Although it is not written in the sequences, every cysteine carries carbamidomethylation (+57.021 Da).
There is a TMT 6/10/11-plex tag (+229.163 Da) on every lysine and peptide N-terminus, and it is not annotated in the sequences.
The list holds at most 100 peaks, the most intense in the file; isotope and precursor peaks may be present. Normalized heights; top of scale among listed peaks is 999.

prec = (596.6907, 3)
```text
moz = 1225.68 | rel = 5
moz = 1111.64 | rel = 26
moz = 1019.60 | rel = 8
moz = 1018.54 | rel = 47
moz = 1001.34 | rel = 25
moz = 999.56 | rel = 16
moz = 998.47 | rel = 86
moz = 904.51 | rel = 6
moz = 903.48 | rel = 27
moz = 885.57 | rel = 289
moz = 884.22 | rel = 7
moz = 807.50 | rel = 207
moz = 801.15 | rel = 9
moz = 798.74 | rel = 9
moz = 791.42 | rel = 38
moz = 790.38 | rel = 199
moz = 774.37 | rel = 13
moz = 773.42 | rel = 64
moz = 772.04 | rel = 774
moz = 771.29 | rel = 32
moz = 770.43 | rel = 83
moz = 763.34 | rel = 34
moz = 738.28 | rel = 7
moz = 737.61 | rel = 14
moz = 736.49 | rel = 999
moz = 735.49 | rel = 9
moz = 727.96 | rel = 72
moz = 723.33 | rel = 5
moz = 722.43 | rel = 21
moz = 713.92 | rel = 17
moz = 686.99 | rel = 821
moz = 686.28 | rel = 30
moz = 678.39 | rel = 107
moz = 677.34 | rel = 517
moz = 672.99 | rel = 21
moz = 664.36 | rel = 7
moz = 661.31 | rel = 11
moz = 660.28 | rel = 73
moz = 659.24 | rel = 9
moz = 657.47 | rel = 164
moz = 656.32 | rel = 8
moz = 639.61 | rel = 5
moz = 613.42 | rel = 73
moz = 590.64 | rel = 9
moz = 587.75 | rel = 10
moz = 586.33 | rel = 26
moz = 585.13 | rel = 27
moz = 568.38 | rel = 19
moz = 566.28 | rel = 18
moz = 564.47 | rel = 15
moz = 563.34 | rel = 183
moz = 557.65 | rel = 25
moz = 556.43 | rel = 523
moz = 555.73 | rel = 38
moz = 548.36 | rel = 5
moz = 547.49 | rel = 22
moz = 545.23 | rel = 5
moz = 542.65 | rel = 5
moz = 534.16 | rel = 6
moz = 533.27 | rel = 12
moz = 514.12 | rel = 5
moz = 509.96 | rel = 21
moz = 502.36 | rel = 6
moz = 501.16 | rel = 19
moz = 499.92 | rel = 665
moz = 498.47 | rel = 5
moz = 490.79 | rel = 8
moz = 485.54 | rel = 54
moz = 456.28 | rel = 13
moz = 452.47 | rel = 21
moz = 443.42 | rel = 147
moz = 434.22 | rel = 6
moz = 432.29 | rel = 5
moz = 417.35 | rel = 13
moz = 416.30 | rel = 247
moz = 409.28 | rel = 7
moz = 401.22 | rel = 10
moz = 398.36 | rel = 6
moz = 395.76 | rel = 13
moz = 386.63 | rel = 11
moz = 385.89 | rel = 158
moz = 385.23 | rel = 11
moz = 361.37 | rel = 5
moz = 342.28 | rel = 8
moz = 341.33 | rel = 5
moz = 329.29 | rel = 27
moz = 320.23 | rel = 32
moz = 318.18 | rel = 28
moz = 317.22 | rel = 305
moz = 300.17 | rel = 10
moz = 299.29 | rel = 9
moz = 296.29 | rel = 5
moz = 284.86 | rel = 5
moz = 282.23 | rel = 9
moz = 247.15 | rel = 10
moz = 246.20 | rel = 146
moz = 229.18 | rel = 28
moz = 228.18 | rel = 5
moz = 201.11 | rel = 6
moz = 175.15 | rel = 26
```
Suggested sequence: GVVTAIDLLNFVAAR
Probability correct: 0.99
Other contenders: nothing close
Molecular formula: C79[13C]4H139N20[15N]O22; Calculated monoisotopic mass: 1787.0508 Da; Error: -0.3 ppm; Bonds covered: 10 of 14; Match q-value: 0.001; Source protein: Cystathionine beta-synthase (Cbs, Q91WT9); Protein's organism: Mus musculus; Observed mass: 1787.050 Da
Interpreted peaks:
175.15,y1
229.18,y2-NH3
246.20,y2
317.22,y3
385.89,b6 2+
416.30,y4
417.35,y4 isotope
443.42,b7 2+
452.47,y8 2+
499.92,b8 2+
509.96,y9 2+
547.49,b9-H2O 2+
556.43,b9 2+
563.34,y5
564.47,y5 isotope
613.42,b10 2+
657.47,b5
660.28,y6-NH3
661.31,y6-NH3 isotope
677.34,y6
678.39,y6 isotope
686.99,b11 2+
736.49,b12 2+
770.43,b6
771.29,b6 isotope
772.04,b13 2+
773.42,y7-NH3
774.37,y7-NH3 isotope
790.38,y7
791.42,y7 isotope
807.50,b14 2+
885.57,b7
903.48,y8
904.51,y8 isotope
998.47,b8
999.56,b8 isotope
1018.54,y9
1019.60,y9 isotope
1111.64,b9

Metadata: Sample organism: Mus musculus. Sample conditions: material: liver; strain: Collaborative Cross inbred strains (mixed); mixed: 10 Collaborative Cross mice of both sexes plus pooled reference channel. The peptides come from proteins digested with trypsin. Setup: Orbitrap Fusion Lumos, CID. Expect fragment mass errors of up to 0.5 m/z.